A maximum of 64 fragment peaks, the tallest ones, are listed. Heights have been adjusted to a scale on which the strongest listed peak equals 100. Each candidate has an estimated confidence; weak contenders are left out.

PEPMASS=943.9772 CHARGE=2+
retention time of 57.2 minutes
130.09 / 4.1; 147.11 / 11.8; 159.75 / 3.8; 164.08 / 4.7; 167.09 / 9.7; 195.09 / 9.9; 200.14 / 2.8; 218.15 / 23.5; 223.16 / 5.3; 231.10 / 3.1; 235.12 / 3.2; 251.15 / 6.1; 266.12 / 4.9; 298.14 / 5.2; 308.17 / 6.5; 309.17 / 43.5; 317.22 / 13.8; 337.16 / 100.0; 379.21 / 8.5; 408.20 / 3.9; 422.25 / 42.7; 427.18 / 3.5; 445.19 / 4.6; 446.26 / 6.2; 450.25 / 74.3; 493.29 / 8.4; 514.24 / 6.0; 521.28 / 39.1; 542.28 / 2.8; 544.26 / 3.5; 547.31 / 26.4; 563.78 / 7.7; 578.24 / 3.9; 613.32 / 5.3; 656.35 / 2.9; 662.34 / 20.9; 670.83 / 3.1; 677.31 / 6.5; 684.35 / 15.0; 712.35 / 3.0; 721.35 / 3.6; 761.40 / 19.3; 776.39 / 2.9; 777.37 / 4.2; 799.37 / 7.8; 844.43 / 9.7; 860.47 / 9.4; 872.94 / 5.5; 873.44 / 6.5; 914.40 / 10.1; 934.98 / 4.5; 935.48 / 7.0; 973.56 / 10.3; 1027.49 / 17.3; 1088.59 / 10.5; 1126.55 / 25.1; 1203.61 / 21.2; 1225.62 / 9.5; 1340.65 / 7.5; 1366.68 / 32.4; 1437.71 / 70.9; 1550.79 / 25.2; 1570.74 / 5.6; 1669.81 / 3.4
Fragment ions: 337.16 is b4; 450.25 is b5; 1437.71 is y13; 309.17 is a4; 422.25 is a5; 521.28 is b6; 1366.68 is y12; 547.31 is y5; 1550.79 is y14; 1126.55 is b11; 218.15 is y2; 1203.61 is y11; 662.34 is y6; 761.40 is y7; 1027.49 is b10; 684.35 is b7; 317.22 is y3; 147.11 is y1; 1088.59 is y10; 973.56 is y9; 914.40 is b9; 195.09 is internal GH; 167.09 is internal GH-CO; 844.43 is y15^2+; 1225.62 is b12; 860.47 is y8; 379.21 is internal AGHI; 493.29 is a6; 799.37 is b8; 563.78 is b11^2+; 1340.65 is b13; 935.48 is p-H2O^2+ M+1; 873.44 is y16^2+ M+1; 308.17 is internal GHI; 446.26 is y4; 251.15 is internal HI; 514.24 is b10^2+; 1570.74 is b15; 872.94 is y16^2+; 613.32 is b12^2+; 223.16 is internal HI-CO; 266.12 is internal AGH; 445.19 is internal VDTE; 934.98 is p-H2O^2+; 130.09 is y1-NH3; 721.35 is b14^2+; 1669.81 is b16; 231.10 is internal TE; 670.83 is b13^2+; 712.35 is b14-H2O^2+; 656.35 is a7; 200.14 is y2-H2O
Shortlist:
1. AAGHIAYDDLVVDTEVAK | 99%
PTMs: none
Chemical formula: C83H131N21O29
Monoisotopic mass: 1885.9422 Da
Intensity explained: 95%
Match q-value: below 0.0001
From protein: Aspartokinase (Pden_0862, A1B0C9)
Position in protein: 337-354
Species: Paracoccus denitrificans
Precursor neutral mass: 1885.940 Da
Order not fixed by the main ion series: none

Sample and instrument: Derived from Paracoccus denitrificans SD1. The sample: material: cells. The enzyme used for digestion was trypsin. Spectra were recorded on Orbitrap Exploris 480 using HCD fragmentation.